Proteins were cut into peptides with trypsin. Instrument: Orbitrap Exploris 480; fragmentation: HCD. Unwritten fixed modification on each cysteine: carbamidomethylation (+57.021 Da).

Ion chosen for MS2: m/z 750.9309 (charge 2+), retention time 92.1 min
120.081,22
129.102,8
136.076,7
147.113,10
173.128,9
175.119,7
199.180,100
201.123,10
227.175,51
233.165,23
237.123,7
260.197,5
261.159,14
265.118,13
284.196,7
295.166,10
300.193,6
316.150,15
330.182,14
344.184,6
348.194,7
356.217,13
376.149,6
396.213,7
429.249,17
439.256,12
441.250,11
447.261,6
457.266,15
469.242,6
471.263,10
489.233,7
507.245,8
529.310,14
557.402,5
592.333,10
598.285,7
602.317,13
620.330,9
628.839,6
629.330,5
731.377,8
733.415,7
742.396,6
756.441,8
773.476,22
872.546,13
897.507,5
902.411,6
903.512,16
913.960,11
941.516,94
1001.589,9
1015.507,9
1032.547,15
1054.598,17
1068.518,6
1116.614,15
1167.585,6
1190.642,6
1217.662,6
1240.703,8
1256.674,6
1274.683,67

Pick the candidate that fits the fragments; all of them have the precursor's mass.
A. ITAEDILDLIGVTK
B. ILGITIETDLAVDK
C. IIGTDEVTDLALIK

C, IIGTDEVTDLALIK. b and y ions matched: 1 for A, 5 for B and 11 for C.

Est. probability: 99%
Ion assignments: y1-H2O = 129.102 | y1 = 147.113 | a2 = 199.180 | b2 = 227.175 | y2 = 260.197 | b3 = 284.196 | internal VTD = 316.150 | y5 = 557.402 | y12-H2O^2 = 628.839 | y12-NH3^2 = 629.330 | y7 = 773.476 | y8 = 872.546 | y9 = 1001.589 | y10 = 1116.614 | y11 = 1217.662 | y12-H2O = 1256.674 | y12 = 1274.683
Apparently also in the isolation window: FLSVLPLGGNNITR, 2+, precursor 750.93. Ions: y1 = 175.119 | b2 = 261.159 | b3 = 348.194 | b4 = 447.261 | y7 = 731.377 | y9 = 941.516 | y10 = 1054.598 | y12 = 1240.703